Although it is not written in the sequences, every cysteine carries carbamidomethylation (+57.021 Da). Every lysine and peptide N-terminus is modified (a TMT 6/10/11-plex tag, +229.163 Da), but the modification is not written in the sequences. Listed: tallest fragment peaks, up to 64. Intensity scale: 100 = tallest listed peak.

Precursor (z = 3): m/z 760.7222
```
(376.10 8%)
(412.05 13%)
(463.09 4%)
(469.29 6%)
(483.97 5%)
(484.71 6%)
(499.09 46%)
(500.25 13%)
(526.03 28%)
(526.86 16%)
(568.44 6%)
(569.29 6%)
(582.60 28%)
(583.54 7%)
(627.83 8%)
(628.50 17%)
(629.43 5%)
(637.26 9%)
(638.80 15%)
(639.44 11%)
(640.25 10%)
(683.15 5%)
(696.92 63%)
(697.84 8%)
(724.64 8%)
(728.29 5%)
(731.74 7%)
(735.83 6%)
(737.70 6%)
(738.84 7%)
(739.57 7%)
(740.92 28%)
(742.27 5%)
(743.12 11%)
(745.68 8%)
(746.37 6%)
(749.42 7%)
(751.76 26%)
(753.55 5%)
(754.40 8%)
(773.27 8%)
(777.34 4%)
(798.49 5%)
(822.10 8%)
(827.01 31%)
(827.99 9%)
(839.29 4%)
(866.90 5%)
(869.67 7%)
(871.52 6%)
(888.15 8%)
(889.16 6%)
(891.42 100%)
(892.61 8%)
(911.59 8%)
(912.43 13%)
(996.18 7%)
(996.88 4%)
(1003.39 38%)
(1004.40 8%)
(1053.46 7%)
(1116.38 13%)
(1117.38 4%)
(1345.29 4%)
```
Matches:
#1 EHQQALDILDMEEPINR, very high, 99%
Elemental formula: C94[13C]4H159N26[15N]O33S
Protein match: Cell division cycle protein 16 homolog (Cdc16, Q8R349)
Location: 85-101
Organism: Mus musculus
Neutral mass: 2279.145 Da
Stretches of unproven order: E1-A5, L6-D7, M11-E12, P14-N16
Explained peaks: 499.09: y4, 628.50: y5 +E, 888.15: y7 +ME, 1003.39: y8 +D, 1116.38: y9 +L, 412.05: b5 2+, 526.03: b7 2+ +LD, 582.60: b8 2+ +I, 639.44: b9 2+ +L, 696.92: b10 2+ +D, 827.01: b12 2+ +ME, 891.42: b13 2+ +E, 1053.46: b16 2+ +PIN, 500.25: y4 isotope, 629.43: y5 isotope, 889.16: y7 isotope, 1004.40: y8 isotope, 1117.38: y9 isotope

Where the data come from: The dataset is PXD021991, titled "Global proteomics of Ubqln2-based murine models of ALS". Species listed for the study: Homo sapiens and Mus musculus. The sample: material: hippocampus; tmt channels: Ubqln2 knockout and wild type littermates mixed; method: TMT10-plex SPS-MS3, Orbitrap Fusion; fraction: 6. The protease here was trypsin. The experiment used CID for fragmentation. Fragment masses are of low resolution, good to about 0.5 m/z.